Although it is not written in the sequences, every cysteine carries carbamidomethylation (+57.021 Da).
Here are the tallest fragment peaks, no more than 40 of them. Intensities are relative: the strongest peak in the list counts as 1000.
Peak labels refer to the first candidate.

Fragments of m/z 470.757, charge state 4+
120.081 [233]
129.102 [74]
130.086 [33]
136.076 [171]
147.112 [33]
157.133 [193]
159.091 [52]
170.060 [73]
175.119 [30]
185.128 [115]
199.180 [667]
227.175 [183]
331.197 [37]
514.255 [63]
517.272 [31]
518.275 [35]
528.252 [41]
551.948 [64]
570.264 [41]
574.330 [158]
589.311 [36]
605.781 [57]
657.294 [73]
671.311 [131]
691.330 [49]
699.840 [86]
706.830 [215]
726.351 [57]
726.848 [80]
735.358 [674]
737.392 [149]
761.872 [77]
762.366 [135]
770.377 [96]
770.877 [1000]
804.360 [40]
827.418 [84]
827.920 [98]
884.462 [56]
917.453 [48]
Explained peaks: 120.081 [Imm-F], 129.102 [y1-H2O], 130.086 [y1-NH3], 136.076 [Imm-Y], 147.112 [y1], 157.133 [internal-LA-CO], 185.128 [internal-LA], 199.180 [a2], 227.175 [b2], 331.197 [y3], 514.255 [y13+++], 517.272 [b13+++], 551.948 [y14+++], 574.330 [y5], 691.330 [y11-NH3++], 699.840 [y11++], 726.351 [y12-H2O++], 726.848 [y12-NH3++], 735.358 [y12++], 737.392 [y6], 761.872 [y13-H2O++], 762.366 [y13-NH3++], 770.877 [y13++], 827.418 [y14++], 827.920 [y14++ 13C], 884.462 [y7]
Ranked matches:
#1 LILAANRDEFYSRPSK | 0.99
Modifications: none; Share of listed intensity explained: 83%; Bonds covered: 9 of 15; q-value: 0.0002; Source protein: Transport and Golgi organization protein 2 homolog (TANGO2, Q6ICL3); Location: 20-35

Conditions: The sample is from Homo sapiens. Conditions of this sample: material: right atrium biopsy; clinical group: mitral valve regurgitation; fraction: 5. Enzymatic digestion was performed using trypsin. Note that the data were acquired on Q Exactive with HCD fragmentation.